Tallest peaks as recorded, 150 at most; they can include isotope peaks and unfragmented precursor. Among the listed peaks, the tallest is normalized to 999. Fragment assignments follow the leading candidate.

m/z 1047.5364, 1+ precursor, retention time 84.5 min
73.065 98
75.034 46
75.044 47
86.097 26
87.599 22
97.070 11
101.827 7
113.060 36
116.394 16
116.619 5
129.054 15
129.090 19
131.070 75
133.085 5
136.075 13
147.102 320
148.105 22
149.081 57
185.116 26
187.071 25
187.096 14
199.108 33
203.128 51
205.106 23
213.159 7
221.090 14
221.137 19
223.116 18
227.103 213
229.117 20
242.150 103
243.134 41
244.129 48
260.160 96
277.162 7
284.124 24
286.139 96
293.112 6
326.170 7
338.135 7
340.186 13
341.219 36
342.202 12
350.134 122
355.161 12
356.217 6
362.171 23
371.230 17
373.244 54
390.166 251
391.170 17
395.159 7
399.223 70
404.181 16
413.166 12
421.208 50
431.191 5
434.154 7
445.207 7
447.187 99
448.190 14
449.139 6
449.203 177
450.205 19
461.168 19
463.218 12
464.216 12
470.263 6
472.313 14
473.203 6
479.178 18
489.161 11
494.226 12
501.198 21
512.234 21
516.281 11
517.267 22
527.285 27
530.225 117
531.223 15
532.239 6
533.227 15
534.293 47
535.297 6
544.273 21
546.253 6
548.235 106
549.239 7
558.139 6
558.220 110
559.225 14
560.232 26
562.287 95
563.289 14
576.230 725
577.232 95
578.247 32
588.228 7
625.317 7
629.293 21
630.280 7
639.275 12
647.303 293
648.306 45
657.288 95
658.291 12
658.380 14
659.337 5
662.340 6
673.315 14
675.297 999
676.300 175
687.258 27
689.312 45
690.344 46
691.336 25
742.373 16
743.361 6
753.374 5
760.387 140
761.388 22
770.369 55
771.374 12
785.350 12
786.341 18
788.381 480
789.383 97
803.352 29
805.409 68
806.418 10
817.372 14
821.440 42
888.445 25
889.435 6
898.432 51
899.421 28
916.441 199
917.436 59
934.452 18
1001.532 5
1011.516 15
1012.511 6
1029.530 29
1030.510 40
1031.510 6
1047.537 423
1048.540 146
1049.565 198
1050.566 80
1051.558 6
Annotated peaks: y2+ +QL = 260.160, y3+ +I = 373.244, y4+ +V = 472.313, y6+ +GE = 658.380, y7+ +Y = 821.440, b2+ +PE = 227.103, b3+ +Y = 390.166, b4+ +G = 447.187, b5+ +E = 576.230, b6+ +V = 675.297, b7+ +I = 788.381, b8+ +Q = 916.441, y2-H2O+ = 242.150, b5-H2O+ = 558.220, b6-H2O+ = 657.288, b7-H2O+ = 770.369, b8-H2O+ = 898.432, b8-NH3+ = 899.421, a2+ = 199.108, a3+ = 362.171, a5+ = 548.235, a6+ = 647.303, a7+ = 760.387, a8+ = 888.445, parent-H2O+ = 1029.530, parent-NH3+ = 1030.510, parent+ = 1047.537, int GE = 187.071, int VI = 213.159, int YG = 221.090, int EV = 229.117, int GEV = 286.139, int EY = 293.112, int VIQ = 341.219, int EVI = 342.202, int EYG = 350.134, int GEVI = 399.223, int YGEV = 449.203, int EVIQ = 470.263, int EYGE = 479.178, imm. L/I = 86.097, imm. Y = 136.075, b3+ 13C = 391.170, b4+ 13C = 448.190, int YGEV 13C = 450.205, a5+ 13C = 549.239, b5-H2O+ 13C = 559.225, b5+ 13C = 577.232, a6+ 13C = 648.306, b6-H2O+ 13C = 658.291, b6+ 13C = 676.300, a7+ 13C = 761.388, b7-H2O+ 13C = 771.374, b7+ 13C = 789.383, parent-NH3+ 13C = 1031.510, parent+ 13C = 1048.540
Rank 1: PEYGEVIQL (prob. 0.99)
Modified residues: none
Molecular formula: C48H74N10O16
Calculated monoisotopic mass: 1046.5284 Da
Share of listed intensity explained: 70%
Bond coverage: 7 of 8
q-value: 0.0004
Order not shown by the fragments: P1-E2

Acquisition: The sample originates from Homo sapiens. Conditions of this sample: strain: HMy2.C1R transfected with HLA-B*40:02; material: B lymphoblastoid cells; extract: HLA class I-bound peptides (W6/32 immunoaffinity, acid elution). No protease digestion was performed before the peptides were measured. Recorded with HCD fragmentation (instrument: Q Exactive).